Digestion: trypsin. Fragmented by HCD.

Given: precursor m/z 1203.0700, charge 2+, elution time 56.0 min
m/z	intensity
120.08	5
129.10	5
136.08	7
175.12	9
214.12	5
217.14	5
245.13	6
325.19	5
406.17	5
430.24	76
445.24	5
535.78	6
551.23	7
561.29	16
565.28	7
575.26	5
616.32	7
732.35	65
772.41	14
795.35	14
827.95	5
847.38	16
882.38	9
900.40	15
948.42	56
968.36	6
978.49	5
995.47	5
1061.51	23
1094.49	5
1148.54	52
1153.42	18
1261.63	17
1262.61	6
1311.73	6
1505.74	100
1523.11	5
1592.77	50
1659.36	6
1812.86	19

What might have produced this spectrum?
  MLSGGFGYSPFLSITDGNMPGTR: 0.99

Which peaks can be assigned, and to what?
175.12 y(1), 430.24 y(4), 561.29 y(5), 732.35 y(7), 847.38 y(8), 948.42 y(9), 1061.51 y(10), 1148.54 y(11), 1261.63 y(12), 1505.74 y(14), 1592.77 y(15), 1812.86 y(17), 245.13 b(2), 900.40 b(9), 575.26 b(6)-H2O, 795.35 b(8)-H2O, 882.38 b(9)-H2O, 217.14 a(2), 120.08 imm F, 136.08 imm Y

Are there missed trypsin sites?
There are none.